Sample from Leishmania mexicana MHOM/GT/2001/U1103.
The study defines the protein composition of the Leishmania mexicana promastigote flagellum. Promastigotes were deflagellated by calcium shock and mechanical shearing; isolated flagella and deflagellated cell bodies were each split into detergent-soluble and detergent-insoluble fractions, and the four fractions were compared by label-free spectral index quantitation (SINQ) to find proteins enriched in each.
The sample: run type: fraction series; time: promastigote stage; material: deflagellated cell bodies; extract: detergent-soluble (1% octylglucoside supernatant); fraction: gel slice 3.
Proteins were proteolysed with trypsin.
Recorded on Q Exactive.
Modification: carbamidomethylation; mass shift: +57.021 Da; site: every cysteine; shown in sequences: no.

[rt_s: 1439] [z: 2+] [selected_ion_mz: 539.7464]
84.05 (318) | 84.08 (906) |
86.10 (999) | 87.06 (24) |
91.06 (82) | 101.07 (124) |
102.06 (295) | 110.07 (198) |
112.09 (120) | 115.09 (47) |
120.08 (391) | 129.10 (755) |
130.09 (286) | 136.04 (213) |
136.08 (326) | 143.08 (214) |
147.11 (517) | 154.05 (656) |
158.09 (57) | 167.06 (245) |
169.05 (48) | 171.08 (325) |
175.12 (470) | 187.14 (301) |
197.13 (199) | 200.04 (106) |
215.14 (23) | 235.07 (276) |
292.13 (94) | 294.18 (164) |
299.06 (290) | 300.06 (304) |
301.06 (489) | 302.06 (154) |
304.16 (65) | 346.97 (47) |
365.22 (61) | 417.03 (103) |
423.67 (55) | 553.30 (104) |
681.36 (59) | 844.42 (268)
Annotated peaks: 84.05 = Imm-Q-17; 84.08 = Imm-K-17; 101.07 = Imm-Q; 120.08 = Imm-F; 129.10 = y1-18; 130.09 = y1-17; 136.08 = Imm-Y; 147.11 = y1; 171.08 = b2-64; 235.07 = b2; 294.18 = y2; 365.22 = y3; 553.30 = y5; 681.36 = y6; 844.42 = y7
Interpretation: SM[Oxidation]YQSTAFK
Estimated probability: 99%
Share of listed intensity explained: 45%
Bond coverage: 6 of 8
Protein: Nucleolar complex protein 2 (LMXM_18_1610, E9ARU5)
Protein positions: 305-313
Measured neutral mass: 1077.478 Da
Residues the ladder does not order: S1-M2, S5-T6